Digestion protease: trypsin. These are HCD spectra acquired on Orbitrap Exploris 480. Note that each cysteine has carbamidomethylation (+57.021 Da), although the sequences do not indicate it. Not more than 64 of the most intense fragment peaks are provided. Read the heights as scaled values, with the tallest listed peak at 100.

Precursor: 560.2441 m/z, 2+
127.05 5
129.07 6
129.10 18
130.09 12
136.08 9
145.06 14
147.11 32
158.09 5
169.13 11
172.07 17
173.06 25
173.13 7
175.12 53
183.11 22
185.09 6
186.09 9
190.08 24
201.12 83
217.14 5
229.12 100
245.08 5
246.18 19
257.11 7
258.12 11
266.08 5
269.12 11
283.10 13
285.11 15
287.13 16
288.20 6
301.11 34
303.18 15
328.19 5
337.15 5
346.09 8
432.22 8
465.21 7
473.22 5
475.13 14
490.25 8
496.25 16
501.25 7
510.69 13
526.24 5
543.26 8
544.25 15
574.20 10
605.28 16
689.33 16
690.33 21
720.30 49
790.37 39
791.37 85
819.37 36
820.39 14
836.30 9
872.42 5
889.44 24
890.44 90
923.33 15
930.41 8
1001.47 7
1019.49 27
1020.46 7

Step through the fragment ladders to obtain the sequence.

The uncharged mass of the precursor at m/z 560.2441 (2+) is 1118.474 Da.

We read the y series from the C-terminus, starting from water plus a proton (19.018):
y1 147.11: +128.09 = K
y2 246.18: +99.07 = V
y4 490.25: +244.07 = a gap that could be D + E, or M(+15.99) + P
y5 605.28: +115.03 = D
y6 720.30: +115.02 = D
y7 819.37: +99.07 = V
Whole peptide (MH+) minus the last y ion: 300.11 = a gap that could be H + Y, or N + W

From the N-terminus, the b series, with one proton (1.007) as its origin:
b2 173.06: +172.05 = a gap that could be D + G
b3 301.11: +128.05 = Q

Together the steps give {172.05}QVDD{244.07}VK, with each open stretch written as its mass.

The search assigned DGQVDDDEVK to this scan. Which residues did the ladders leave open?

172.05 = DG (calculated 172.048)
244.07 = DE (calculated 244.070)
Whole peptide: calculated 1118.473 Da, measured 1118.474.

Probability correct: 0.99
Assignments: 129.10 = y1-H2O, 130.09 = y1-NH3, 145.06 = a2, 147.11 = y1, 173.06 = b2, 246.18 = y2, 283.10 = b3-H2O, 301.11 = b3, 346.09 = DDD internal, 465.21 = y8-H2O++, 475.13 = DDDE internal, 490.25 = y4, 605.28 = y5, 720.30 = y6, 819.37 = y7, 930.41 = y8-NH3